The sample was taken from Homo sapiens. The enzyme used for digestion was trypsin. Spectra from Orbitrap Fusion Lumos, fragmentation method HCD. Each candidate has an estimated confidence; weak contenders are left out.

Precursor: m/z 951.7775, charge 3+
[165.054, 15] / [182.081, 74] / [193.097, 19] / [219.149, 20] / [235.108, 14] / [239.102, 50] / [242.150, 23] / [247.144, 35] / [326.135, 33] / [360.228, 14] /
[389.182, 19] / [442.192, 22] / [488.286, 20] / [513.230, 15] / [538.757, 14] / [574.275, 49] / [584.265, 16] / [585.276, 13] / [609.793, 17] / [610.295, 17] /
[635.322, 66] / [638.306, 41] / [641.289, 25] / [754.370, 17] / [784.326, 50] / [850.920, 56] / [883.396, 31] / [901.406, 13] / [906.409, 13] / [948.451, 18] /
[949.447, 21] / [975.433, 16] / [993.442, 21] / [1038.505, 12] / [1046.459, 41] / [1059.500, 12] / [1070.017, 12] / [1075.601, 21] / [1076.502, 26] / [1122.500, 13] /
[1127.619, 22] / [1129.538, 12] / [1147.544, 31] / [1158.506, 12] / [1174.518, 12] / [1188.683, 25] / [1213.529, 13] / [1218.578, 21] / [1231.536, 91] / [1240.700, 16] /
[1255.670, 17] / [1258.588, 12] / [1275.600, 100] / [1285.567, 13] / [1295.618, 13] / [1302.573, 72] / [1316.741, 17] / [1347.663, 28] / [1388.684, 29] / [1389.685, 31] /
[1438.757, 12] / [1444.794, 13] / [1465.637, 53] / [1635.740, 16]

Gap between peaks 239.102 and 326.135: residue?
The step is 87.033; serine (S) has residue mass 87.032 and matches it.

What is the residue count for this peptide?
It has 26 residues.

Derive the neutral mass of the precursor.
2852.311 Da, which is the difference m/z − 1.00728 multiplied by 3.

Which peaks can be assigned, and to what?
182.081 is y1 +Y, 239.102 is y2 +G, 326.135 is y3 +S, 784.326 is y7, 883.396 is y8 +V, 1046.459 is y9 +Y, 1174.518 is y10 +Q, 1231.536 is y11 +G, 1302.573 is y12 +A, 1465.637 is y13 +Y, 1635.740 is y15 +GL, 247.144 is b2 +VF, 360.228 is b3 +L, 488.286 is b4 +Q, 635.322 is b5 +M(+15.99), 948.451 is b8 +PSE, 1076.502 is b9 +Q, 1147.544 is b10 +A, 1218.578 is b11 +A, 1275.600 is b12 +G, 1388.684 is b13 +L, 1213.529 is y11-H2O, 1129.538 is b10-H2O, 219.149 is a2, 235.108 is int YA, 242.150 is int LQ, 389.182 is int LQM(+15.99), 442.192 is int PSEQ, 513.230 is int PSEQA, 584.265 is int PSEQAA, 949.447 is b8 iso1, 1389.685 is b13 iso1

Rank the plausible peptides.
#1 VFLQM(+15.99)PSEQAAGLYAGQYVHSSFSGY	98%

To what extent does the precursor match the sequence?
Calculated m/z: 951.7778; error: -0.3 ppm.